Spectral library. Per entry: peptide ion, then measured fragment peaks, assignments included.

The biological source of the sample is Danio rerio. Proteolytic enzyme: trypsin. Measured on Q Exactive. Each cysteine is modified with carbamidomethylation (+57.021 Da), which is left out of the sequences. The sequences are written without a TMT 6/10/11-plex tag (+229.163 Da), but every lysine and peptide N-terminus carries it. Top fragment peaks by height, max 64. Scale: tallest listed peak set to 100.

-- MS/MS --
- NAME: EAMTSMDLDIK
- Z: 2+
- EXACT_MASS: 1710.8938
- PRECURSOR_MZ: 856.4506
mass | relative abundance % | annotation
136.076 | 9 | 
227.155 | 7 | 
230.170 | 100 | whole tag
317.202 | 7 | 
331.219 | 10 | a1
359.213 | 14 | b1
376.275 | 44 | y1
430.250 | 31 | b2
489.360 | 28 | y2
561.294 | 25 | b3
726.334 | 9 | 
995.440 | 10 | b7
1223.543 | 24 | b9
ID confidence: 99%

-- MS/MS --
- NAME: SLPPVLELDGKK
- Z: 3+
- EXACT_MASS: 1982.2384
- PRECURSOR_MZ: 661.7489
mass | relative abundance % | annotation
104.053 | 6 | 
112.088 | 4 | 
120.081 | 12 | 
136.076 | 8 | 
156.113 | 6 | 
158.092 | 5 | 
167.118 | 5 | 
169.134 | 5 | 
173.150 | 15 | 
175.119 | 33 | 
175.157 | 6 | 
186.153 | 5 | 
230.170 | 100 | whole tag
248.181 | 17 | 
288.203 | 77 | 
294.183 | 5 | PPV internal
317.202 | 76 | b1
333.216 | 5 | 
376.276 | 42 | y1
395.281 | 6 | 
395.781 | 25 | y3²⁺
402.291 | 39 | a2
407.266 | 7 | LPPV internal
412.277 | 4 | b2-H2O
430.286 | 68 | b2
439.255 | 4 | PVLE internal
446.245 | 7 | 
473.330 | 5 | 
490.254 | 4 | 
509.835 | 13 | y5²⁺
560.329 | 4 | 
610.185 | 5 | 
630.900 | 5 | y7²⁺
633.433 | 13 | 
636.438 | 7 | 
674.357 | 21 | 
703.315 | 5 | 
728.960 | 18 | y9²⁺
764.420 | 8 | 
777.485 | 26 | y10²⁺
790.556 | 20 | y3
805.399 | 8 | 
864.553 | 5 | 
905.578 | 7 | y4
1034.513 | 13 | 
1034.663 | 5 | 
1147.710 | 6 | y6
1165.583 | 7 | 
1166.605 | 6 | 
1260.788 | 5 | y7
1301.817 | 7 | 
1397.836 | 6 | 
1398.844 | 16 | 
1456.912 | 6 | y9
ID confidence: 99%